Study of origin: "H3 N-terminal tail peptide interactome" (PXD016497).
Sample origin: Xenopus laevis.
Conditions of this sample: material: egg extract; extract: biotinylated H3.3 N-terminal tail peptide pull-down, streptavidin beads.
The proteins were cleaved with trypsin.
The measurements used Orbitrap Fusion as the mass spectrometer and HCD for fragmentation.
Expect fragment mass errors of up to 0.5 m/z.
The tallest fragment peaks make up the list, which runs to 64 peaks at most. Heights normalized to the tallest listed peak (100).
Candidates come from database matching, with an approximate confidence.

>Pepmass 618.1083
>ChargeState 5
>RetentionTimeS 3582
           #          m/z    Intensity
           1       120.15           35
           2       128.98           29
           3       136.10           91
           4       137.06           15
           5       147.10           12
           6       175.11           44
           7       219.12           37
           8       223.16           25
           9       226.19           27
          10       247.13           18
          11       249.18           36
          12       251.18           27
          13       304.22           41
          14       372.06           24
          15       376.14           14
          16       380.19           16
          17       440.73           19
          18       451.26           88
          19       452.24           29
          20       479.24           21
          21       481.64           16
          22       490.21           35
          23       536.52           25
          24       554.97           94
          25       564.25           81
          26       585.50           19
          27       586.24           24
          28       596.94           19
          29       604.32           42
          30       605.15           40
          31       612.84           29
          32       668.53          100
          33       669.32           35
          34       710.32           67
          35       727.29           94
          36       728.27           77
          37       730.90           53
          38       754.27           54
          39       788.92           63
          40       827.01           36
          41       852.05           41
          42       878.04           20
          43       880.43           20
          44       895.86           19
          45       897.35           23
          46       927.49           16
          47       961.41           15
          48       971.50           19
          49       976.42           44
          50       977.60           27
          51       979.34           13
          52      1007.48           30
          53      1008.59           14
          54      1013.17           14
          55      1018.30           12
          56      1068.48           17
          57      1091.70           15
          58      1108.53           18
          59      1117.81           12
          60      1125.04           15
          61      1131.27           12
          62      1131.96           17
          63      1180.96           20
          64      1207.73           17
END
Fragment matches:
y(1): 175.11
y(2): 304.22
y(3): 451.26
y(3) 2+: 226.19
y(4): 564.25
y(5): 727.29
y(7): 897.35
y(9): 1068.48
y(14) 2+: 827.01
b(2): 247.13
b(3): 376.14
b(4): 490.21
b(7): 880.43
b(7) 2+: 440.73
b(9): 1108.53
b(9) 2+: 554.97
b(10): 1207.73
b(10) 2+: 604.32
b(11) 2+: 668.53
b(15) 3+: 585.50
b(19) 3+: 730.90
b(20) 2+: 1131.27
b(21) 2+: 1180.96
b(25) 3+: 971.50
y(5)-NH3: 710.32
b(8)-H2O: 961.41
a(2): 219.12
imm(F): 120.15
imm(Y): 136.10
y(3) M+1: 452.24
Candidate: FVENPRHVEVQVFGDQHGNAVYLFER [0.99]
Calculated monoisotopic mass: 3085.5159 Da | Intensity explained: 58% | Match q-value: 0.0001 | Precursor neutral mass: 3085.505 Da | Residues whose order the peaks leave open: F1-V2, P5-H7, V8-E9, F13-D15, Q16-H17, G18-N19